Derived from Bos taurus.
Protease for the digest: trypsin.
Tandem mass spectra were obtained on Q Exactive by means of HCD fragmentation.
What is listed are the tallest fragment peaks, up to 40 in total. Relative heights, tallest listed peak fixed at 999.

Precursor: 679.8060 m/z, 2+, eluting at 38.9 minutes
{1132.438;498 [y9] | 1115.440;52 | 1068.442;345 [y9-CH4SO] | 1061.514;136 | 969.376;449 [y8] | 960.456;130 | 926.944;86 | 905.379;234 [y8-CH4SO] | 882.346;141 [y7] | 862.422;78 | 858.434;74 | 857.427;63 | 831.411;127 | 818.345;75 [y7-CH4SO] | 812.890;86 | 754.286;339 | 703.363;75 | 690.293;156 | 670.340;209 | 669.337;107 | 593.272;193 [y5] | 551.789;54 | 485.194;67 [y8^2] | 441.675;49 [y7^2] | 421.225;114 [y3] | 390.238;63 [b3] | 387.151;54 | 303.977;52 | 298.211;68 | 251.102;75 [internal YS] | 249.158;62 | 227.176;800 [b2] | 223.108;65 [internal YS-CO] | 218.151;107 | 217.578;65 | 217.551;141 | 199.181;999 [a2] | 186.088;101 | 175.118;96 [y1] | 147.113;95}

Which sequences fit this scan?
- ILYSQ[Deamidated]C[Carbamidomethyl]GDVM[Oxidation]R	0.85
- none of these	0.15